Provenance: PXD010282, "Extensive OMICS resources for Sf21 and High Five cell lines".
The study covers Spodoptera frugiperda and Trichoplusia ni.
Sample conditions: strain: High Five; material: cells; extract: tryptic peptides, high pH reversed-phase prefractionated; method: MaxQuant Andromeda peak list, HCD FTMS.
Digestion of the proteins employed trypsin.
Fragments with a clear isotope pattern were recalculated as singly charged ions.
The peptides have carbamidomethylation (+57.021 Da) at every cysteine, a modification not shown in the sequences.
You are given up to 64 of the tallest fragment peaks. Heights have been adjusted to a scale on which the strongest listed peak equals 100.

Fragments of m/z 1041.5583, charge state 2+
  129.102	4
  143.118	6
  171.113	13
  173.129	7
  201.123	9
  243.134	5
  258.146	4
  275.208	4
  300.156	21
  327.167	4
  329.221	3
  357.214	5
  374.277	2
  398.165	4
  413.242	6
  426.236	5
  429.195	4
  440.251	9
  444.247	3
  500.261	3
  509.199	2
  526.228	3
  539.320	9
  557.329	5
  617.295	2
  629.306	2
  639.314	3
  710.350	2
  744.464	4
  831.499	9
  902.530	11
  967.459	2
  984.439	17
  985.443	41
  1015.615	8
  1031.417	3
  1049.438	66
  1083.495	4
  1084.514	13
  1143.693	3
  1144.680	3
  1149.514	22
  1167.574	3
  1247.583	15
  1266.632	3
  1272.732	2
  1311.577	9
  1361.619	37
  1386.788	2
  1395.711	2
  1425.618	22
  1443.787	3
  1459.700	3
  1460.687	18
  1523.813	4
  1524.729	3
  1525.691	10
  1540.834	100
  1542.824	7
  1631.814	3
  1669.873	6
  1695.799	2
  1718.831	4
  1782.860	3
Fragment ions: 129.102 -> y1-18 | 143.118 -> a2 | 171.113 -> b2 | 258.146 -> int SGL | 275.208 -> y2 | 300.156 -> b3 | 357.214 -> int EVK | 374.277 -> y3 | 398.165 -> int EPGN | 413.242 -> b4 | 526.228 -> int PGNEQ | 557.329 -> y5-17 | 639.314 -> int PGNEQL | 744.464 -> y7 | 831.499 -> y8 | 902.530 -> y9 | 1015.615 -> y10 | 1272.732 -> y12 | 1443.787 -> y14 | 1523.813 -> y15-17 | 1540.834 -> y15 | 1669.873 -> y16
Match: GLELEPGNEQLASGLAEVKK
Confidence: near certain
Could also be: none in contention
Formula: C90H152N24O32
Calculated monoisotopic mass: 2081.1004 Da
Precursor error: +0.8 ppm
Share of listed intensity explained: 37%
Cleavages seen: 12 of 19
Protein: Stress-induced-phosphoprotein 1 (LOC113497453, A0A7E5VWU5)
Precursor neutral mass: 2081.102 Da
Residues the ladder does not order: G1-L2, G7-N8, E9-Q10, G14-E17